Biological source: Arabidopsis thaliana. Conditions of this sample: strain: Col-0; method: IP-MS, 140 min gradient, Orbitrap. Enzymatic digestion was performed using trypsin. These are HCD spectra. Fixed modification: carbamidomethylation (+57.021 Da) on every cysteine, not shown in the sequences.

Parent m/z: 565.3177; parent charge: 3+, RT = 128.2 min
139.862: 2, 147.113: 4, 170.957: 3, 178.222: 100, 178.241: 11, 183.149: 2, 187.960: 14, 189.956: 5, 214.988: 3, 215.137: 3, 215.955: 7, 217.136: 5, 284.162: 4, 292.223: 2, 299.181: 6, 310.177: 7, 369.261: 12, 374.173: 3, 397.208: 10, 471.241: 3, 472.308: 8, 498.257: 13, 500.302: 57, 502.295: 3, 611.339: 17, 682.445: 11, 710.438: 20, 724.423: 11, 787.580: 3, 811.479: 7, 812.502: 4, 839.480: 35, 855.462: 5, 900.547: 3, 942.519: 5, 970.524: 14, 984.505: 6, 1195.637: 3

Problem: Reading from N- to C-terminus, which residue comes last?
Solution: K (lysine).

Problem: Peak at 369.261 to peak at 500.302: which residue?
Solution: A gap of 131.041 fits methionine (M), residue mass 131.040.

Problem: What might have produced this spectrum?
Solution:
  RVIMPLEMILTSYK | almost certain, 99%

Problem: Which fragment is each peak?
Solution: b4 = 500.302; b7 = 839.480; b6 = 710.438; y5 = 611.339; b8 = 970.524; y4 = 498.257; b3 = 369.261; y6 = 724.423; a6 = 682.445; y3 = 397.208; a4 = 472.308; y2 = 310.177; y8 = 984.505; b5++ = 299.181; y7 = 855.462; y1 = 147.113; internal LEM = 374.173; internal LT = 215.137

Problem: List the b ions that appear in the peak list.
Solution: b3, b4, b5, b6, b7 and b8.

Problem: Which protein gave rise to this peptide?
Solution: H/ACA ribonucleoprotein complex subunit 4 (CBF5, Q9LD90), residues 275 to 288 (not unique: other genes encoding it, 3).